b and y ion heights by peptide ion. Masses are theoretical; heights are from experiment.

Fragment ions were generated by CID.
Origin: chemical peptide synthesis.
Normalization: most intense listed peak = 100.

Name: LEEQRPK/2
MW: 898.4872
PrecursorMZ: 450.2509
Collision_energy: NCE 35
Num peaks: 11
243.1339 23 b2
244.1656 12 y2
329.1876 15 y5^2
372.1765 100 b3
377.1981 2 b6^2
393.7089 22 y6^2
400.2667 11 y3
528.3253 20 y4
656.3362 13 b5
657.3679 77 y5
786.4105 9 y6

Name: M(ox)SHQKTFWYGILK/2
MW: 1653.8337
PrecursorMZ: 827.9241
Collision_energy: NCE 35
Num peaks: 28
260.1969 9 y2
372.1336 7 b3
373.2809 9 y3
390.2262 9 y6^2
430.3024 18 y4
438.7053 5 b7^2
500.1922 14 b4
531.7449 5 b8^2
593.3657 16 y5
613.2766 7 b9^2
628.2872 16 b5
641.7873 9 b10^2
642.3610 11 y10^2
698.3293 48 b11^2
710.8904 100 y11^2
729.3348 9 b6
754.8714 41 b12^2
779.4450 41 y6
876.4033 11 b7
926.5134 18 y7
1027.5612 39 y8
1062.4825 11 b8
1155.6561 45 y9
1225.5459 18 b9
1282.5674 7 b10
1283.7147 27 y10
1395.6514 20 b11
1508.7355 5 b12

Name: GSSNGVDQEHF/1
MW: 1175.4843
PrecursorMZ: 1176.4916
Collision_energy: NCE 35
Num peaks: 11
432.1878 1 y3
560.2463 17 y4
675.2733 20 y5
745.3111 2 b8
774.3417 4 y6
831.3632 20 y7
874.3537 9 b9
945.4061 13 y8
1011.4126 100 b10
1032.4381 24 y9
1119.4701 2 y10

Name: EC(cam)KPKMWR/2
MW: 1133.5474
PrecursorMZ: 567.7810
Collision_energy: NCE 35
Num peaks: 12
175.1190 8 y1
290.0805 8 b2
361.1983 17 y2
423.2444 17 y6^2
492.2387 25 y3
503.2597 100 y7^2
515.2283 17 b4
620.3337 8 y4
717.3865 83 y5
845.4814 17 y6
960.4430 17 b7
1005.5121 25 y7

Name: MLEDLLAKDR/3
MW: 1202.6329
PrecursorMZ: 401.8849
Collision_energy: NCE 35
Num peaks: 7
175.1190 1 y1
245.1318 9 b2
415.7402 5 y7^2
480.2614 100 y8^2
489.2780 3 y4
536.8035 52 y9^2
602.2854 1 b5

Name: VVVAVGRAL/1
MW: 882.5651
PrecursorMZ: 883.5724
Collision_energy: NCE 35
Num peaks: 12
298.2125 12 b3
359.2401 2 y3
369.2496 46 b4
416.2616 5 y4
468.3181 18 b5
515.3300 5 y5
525.3395 2 b6
586.3671 7 y6
681.4406 100 b7
685.4355 4 y7
752.4777 32 b8
784.5040 1 y8

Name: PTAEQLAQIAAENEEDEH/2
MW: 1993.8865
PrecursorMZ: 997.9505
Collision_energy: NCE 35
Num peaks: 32
399.1874 8 b4
400.1463 6 y3
527.2460 10 b5
529.1889 5 y4
640.3301 17 b6
642.7706 2 y11^2
658.2314 5 y5
678.2891 2 y12^2
711.3672 17 b7
734.8312 1 y13^2
772.2744 34 y6
839.4258 30 b8
863.3818 3 y15^2
901.3170 31 y7
949.4241 7 y17^2
952.5098 53 b9
972.3541 59 y8
1023.5469 28 b10
1043.3912 100 y9
1094.5841 16 b11
1156.4753 43 y10
1223.6266 17 b12
1284.5338 16 y11
1337.6696 5 b13
1355.5709 34 y12
1466.7122 3 b14
1468.6550 11 y13
1595.7548 3 b15
1596.7136 5 y14
1710.7817 4 b16
1725.7562 2 y15
1839.8243 5 b17

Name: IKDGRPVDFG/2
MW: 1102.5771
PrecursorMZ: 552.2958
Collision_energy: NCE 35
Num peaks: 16
223.1077 7 y2
242.1863 10 b2
338.1347 2 y3
357.2133 10 b3
383.7321 2 b7^2
441.2456 58 b8^2
495.7538 54 y9^2
514.7798 39 b9^2
534.2559 24 y5
570.3358 9 b5
690.3569 1 y6
747.3784 25 y7
766.4570 8 b7
862.4053 100 y8
881.4839 15 b8
990.5003 2 y9